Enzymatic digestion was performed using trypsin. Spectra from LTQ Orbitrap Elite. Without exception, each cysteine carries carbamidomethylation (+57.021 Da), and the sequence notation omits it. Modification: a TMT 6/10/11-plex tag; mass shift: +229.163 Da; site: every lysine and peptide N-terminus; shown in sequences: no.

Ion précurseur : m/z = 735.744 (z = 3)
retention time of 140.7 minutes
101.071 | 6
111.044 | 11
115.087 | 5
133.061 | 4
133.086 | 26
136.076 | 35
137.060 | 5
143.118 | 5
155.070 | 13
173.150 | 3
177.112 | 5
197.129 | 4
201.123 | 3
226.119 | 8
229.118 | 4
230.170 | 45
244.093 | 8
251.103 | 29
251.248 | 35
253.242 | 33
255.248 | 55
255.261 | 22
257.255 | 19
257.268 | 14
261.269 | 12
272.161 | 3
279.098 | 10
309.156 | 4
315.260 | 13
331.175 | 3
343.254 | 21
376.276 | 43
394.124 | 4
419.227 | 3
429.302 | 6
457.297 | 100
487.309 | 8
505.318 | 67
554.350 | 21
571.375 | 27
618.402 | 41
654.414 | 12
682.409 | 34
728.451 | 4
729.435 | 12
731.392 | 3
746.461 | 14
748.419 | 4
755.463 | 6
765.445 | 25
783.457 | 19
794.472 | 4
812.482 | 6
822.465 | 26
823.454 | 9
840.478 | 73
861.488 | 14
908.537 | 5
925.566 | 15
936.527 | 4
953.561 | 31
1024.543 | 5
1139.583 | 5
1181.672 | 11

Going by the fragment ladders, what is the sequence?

In neutral form, the 3+ precursor at m/z 735.744 has a mass of 2204.210 Da.

y series (read from the C-terminus; start 19.018, water plus a proton):
y1 376.276: +357.258 = K(+229.16)
y2 505.318: +129.042 = E
y3 618.402: +113.084 = L/I
y4 746.461: +128.059 = Q
y5 861.488: +115.027 = D
y6 1024.543: +163.055 = Y
y7 1139.583: +115.040 = D
Remaining mass between the last y ion and MH+: 1065.63 = a stretch that the mass alone does not identify

b series (read from the N-terminus; start 1.007, a proton):
b1 343.254: +342.247 = L/I with the terminal +229.16
b2 457.297: +114.043 = N
b3 554.350: +97.053 = P
b4 682.409: +128.059 = Q
b5 783.457: +101.048 = T
b6 840.478: +57.021 = G
b7 953.561: +113.083 = L/I
b9 1181.672: +228.111 = possibly D + L/I, or E + V, or M + P (order not shown)

Given the precursor mass, the b ion at 953.561 and the y ion at 1139.583 break bonds that are 113.08 apart: L/I

Peptide: LNPQTGLIDYDQLEK | calculated mass: 2204.209 Da. These steps cannot tell L from I.

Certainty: confident, 99%
Matched peaks: 376.276: y1; 505.318: y2; 618.402: y3; 746.461: y4; 861.488: y5; 1024.543: y6; 1139.583: y7; 343.254: b1; 457.297: b2; 554.350: b3; 682.409: b4; 783.457: b5; 840.478: b6; 953.561: b7; 1181.672: b9; 487.309: y2-H2O; 728.451: y4-H2O; 729.435: y4-NH3; 765.445: b5-H2O; 822.465: b6-H2O; 823.454: b6-NH3; 936.527: b7-NH3; 315.260: a1; 429.302: a2; 654.414: a4; 755.463: a5; 812.482: a6; 925.566: a7; 201.123: int ID-CO; 226.119: int PQ; 229.118: int ID; 244.093: int DQ; 251.103: int DY-CO; 272.161: int TGL; 279.098: int DY; 394.124: int DYD; 101.071: immonium Q; 136.076: immonium Y; 230.170: tag ion